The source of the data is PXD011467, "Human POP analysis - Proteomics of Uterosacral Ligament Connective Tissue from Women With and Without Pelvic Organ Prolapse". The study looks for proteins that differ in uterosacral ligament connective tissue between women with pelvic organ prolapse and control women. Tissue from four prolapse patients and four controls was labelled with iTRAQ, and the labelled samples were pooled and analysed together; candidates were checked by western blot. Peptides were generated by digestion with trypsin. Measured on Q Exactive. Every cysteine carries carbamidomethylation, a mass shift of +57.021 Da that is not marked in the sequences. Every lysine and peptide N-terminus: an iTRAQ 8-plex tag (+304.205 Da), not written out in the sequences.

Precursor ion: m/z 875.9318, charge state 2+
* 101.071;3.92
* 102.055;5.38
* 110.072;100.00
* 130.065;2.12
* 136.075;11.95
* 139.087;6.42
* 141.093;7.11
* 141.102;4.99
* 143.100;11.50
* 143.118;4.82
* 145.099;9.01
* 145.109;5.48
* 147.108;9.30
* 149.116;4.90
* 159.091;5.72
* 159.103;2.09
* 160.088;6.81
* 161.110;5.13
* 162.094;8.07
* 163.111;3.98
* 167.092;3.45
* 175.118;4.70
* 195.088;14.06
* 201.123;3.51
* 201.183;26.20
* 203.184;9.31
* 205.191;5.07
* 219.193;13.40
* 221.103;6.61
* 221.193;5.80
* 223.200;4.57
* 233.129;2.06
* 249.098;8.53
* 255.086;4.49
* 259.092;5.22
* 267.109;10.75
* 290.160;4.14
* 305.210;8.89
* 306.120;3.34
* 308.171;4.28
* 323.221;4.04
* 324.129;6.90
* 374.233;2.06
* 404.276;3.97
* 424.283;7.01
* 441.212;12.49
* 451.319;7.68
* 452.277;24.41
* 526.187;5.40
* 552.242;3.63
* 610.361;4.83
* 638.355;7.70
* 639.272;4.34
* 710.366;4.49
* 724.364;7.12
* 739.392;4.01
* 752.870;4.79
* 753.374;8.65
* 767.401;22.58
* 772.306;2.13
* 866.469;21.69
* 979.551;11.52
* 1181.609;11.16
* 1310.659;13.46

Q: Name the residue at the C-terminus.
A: Aspartate (D)

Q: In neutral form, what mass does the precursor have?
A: The value is 1749.849 Da, the product of (m/z − 1.00728) and 2.

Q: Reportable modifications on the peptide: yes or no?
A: No modification to report.

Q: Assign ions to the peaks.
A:
y4	441.21
y7	772.31
b1	452.28
b2	638.36
b3	767.40
b4	866.47
b5	979.55
b7	1181.61
b8	1310.66
b9²⁺	724.36
b10²⁺	752.87
y5-H2O	552.24
a1	424.28
a2	610.36
int(HG-CO)	167.09
int(HG)	195.09
int(IS)	201.12
int(EH-H2O)	249.10
int(EH)	267.11
int(EHG-H2O)	306.12
int(HGI)	308.17
int(EHG)	324.13
immonium E	102.06
immonium H	110.07
immonium W	159.09
whole tag	305.21
b10²⁺ isotope	753.37

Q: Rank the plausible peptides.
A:
1. FWEVISDEHGID [near certain]